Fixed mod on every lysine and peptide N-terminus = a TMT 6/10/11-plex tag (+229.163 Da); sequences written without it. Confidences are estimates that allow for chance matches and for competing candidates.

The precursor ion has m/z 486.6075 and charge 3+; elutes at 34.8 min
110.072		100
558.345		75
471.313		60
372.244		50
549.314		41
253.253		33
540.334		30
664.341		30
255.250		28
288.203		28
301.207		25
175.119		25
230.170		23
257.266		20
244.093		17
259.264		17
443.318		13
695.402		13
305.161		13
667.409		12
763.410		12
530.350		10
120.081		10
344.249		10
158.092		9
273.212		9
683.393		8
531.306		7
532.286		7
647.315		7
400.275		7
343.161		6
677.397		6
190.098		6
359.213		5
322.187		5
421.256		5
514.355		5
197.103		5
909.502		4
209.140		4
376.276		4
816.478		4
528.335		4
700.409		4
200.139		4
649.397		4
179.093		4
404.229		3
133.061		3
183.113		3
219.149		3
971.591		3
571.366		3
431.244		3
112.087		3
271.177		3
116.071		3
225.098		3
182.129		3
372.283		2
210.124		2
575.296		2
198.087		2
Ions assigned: 110.072 [H immonium]; 112.087 [R-NH3 immonium]; 120.081 [F immonium]; 158.092 [y1-NH3]; 175.119 [y1]; 197.103 [int(SH-CO)]; 225.098 [int(SH)]; 230.170 [intact tag]; 244.093 [int(N[Deamidated]Q)]; 273.212 [a1]; 301.207 [b1]; 305.161 [y2-NH3]; 322.187 [y2]; 343.161 [int(VN[Deamidated]Q)]; 344.249 [a2]; 372.244 [b2]; 404.229 [y3-NH3]; 421.256 [y3]; 443.318 [a3]; 471.313 [b3]; 530.350 [a4]; 531.306 [y4-H2O]; 532.286 [y4-NH3]; 540.334 [b4-H2O]; 549.314 [y4]; 558.345 [b4]; 647.315 [y5-NH3]; 664.341 [y5]; 667.409 [a5]; 677.397 [b5-H2O]; 695.402 [b5]; 763.410 [y6]; 909.502 [b7]
Sequences that fit:
  AAVSHVN[Deamidated]QVFR, 99%
Modified residues: deamidation on N7
Elemental formula: C62[13C]4H105N18[15N]O18
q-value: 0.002
Residues whose order the peaks leave open: none

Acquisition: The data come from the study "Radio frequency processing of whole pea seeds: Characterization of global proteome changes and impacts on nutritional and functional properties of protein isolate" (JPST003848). The sample under study is from Lathyrus oleraceus subsp. oleraceus. Sample conditions: material: seed protein isolate. The digest was prepared with trypsin. Note that the instrument was Q Exactive.